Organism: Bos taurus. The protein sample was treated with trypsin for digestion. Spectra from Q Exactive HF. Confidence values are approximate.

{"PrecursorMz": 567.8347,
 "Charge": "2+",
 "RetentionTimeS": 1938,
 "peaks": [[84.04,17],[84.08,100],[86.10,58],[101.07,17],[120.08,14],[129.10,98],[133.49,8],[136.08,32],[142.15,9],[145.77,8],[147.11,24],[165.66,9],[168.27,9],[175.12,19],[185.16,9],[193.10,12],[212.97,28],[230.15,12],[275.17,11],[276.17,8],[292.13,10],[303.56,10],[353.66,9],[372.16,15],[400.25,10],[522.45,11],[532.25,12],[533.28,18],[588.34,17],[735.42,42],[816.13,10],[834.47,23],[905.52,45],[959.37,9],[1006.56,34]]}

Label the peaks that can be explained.
84.08 = immonium K-NH3 | 86.10 = immonium L/I | 120.08 = immonium F | 175.12 = y(1) | 230.15 = b(2) | 400.25 = b(4) | 588.34 = y(5) | 735.42 = y(6) | 834.47 = y(7) | 905.52 = y(8) | 1006.56 = y(9)

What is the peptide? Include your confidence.
#1 KTAVFVNISR	99%

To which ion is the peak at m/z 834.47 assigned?
m/z 834.47 is identified as y(7), representing the last 7 residues (VFVNISR), charge 1+.